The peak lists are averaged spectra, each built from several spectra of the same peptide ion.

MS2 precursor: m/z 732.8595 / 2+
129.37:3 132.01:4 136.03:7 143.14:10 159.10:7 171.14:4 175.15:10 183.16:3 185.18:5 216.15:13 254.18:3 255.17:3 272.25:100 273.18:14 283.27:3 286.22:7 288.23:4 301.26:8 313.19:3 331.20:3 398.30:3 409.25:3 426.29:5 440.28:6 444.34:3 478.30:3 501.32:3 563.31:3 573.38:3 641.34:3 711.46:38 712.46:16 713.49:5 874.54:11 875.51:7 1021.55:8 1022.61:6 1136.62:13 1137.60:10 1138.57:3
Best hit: SAGIDFYPLGGDPR
Estimated confidence: confident, 99%
Calculated monoisotopic mass: 1463.7045 Da | Explained intensity: 72% | Bond coverage: 8 of 13
Ions assigned:
129.37 3 ?
132.01 4 ?
136.03 7 imm Y
143.14 10 ?
159.10 7 b2
171.14 4 ?
175.15 10 y1
183.16 3 ?
185.18 5 ?
216.15 13 b3
254.18 3 y2-H2O
255.17 3 y2-NH3
272.25 100 y2
273.18 14 ?
283.27 3 ?
286.22 7 ?
288.23 4 ?
301.26 8 a4
313.19 3 ?
331.20 3 ?
398.30 3 ?
409.25 3 ?
426.29 5 ?
440.28 6 ?
444.34 3 ?
478.30 3 ?
501.32 3 y5
563.31 3 a6
573.38 3 b6-H2O
641.34 3 ?
711.46 38 y7
712.46 16 y7 M+1
713.49 5 ?
874.54 11 y8
875.51 7 y8 M+1
1021.55 8 y9 or b10
1022.61 6 ?
1136.62 13 y10
1137.60 10 y10 M+1
1138.57 3 ?

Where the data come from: The sample is from Zea mays. Fragmentation type: HCD. Fragment m/z values are accurate only to about 0.5.